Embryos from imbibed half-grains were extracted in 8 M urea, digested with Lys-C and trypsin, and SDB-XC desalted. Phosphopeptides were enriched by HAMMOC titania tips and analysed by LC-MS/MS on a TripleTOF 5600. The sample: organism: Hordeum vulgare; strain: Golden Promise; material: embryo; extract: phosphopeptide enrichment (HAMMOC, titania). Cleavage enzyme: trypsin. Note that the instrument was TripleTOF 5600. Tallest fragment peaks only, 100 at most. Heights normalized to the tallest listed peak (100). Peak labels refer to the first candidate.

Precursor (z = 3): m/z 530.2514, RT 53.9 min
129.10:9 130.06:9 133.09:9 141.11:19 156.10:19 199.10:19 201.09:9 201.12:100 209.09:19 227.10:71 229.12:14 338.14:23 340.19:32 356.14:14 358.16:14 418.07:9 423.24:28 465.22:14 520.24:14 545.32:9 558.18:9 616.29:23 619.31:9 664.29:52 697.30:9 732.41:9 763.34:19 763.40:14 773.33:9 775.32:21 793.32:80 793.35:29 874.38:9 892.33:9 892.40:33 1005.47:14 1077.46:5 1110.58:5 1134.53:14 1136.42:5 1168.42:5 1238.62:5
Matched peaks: 793.32: y(4)+ | 892.40: y(5)+ +V | 1005.47: y(6)+ +I | 1134.53: y(7)+ +E | 616.29: y(8)++ +P | 358.16: b(3)+ +DIE | 775.32: y(4)-H2O+ | 201.12: a(2)+ | 340.19: int(IEP)
Candidate sequences:
#1 DIEPEIVPLC[Glutathione]R: 0.85
Modifications: glutathionylation on C10
Theoretical neutral mass: 1587.7273 Da
Precursor mass error: +3.2 ppm
Share of listed intensity explained: 39%
Cleavages seen: 5 of 10
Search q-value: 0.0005